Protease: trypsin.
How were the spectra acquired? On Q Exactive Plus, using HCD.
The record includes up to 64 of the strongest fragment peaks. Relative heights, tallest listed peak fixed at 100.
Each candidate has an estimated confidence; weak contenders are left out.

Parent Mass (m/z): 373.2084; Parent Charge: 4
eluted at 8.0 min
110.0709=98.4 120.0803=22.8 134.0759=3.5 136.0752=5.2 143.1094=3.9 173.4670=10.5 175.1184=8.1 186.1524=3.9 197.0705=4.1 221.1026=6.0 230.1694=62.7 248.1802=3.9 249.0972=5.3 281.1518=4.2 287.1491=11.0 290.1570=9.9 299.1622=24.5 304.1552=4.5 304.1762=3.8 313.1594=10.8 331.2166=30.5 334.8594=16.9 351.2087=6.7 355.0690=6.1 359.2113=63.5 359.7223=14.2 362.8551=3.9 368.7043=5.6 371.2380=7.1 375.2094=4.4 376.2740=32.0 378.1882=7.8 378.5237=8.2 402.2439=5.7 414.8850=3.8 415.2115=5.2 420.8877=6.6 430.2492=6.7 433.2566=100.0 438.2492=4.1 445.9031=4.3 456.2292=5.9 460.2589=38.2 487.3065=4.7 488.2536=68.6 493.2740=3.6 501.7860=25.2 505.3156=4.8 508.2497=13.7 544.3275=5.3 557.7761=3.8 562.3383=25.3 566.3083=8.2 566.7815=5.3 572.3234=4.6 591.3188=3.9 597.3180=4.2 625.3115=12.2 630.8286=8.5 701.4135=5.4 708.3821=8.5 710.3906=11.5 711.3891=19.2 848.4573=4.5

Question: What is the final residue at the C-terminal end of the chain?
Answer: It is lysine (K).

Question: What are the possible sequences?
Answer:
  [+229.1629]-EEHFRGEK[+229.1629] 0.99

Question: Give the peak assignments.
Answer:
mz,ion
110.07,immonium H
120.08,immonium F
230.17,whole tag
304.16,b(3)-H2O++
304.18,int. FR
313.16,b(3)++
331.22,a(1)+
334.86,y(6)+++
351.21,y(4)-NH3++
359.21,b(1)+
359.72,y(4)++
368.70,precursor-H2O++++
376.27,y(1)+
433.26,y(5)++
456.23,b(5)-NH3++
460.26,a(2)+
487.31,y(2)-H2O+
488.25,b(2)+
493.27,y(6)-NH3++
501.79,y(6)++
505.32,y(2)+
544.33,y(3)-H2O+
557.78,b(7)++
562.34,y(3)+
566.31,y(7)++
597.32,a(3)+
625.31,b(3)+
701.41,y(4)-NH3+

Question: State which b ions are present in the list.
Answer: b1, b2, b3 and b7.

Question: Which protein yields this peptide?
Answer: NADH-ubiquinone oxidoreductase B14 subunit-like protein (CTHT_0023140, G0S4Q3, Chaetomium thermophilum), residues 102 to 109.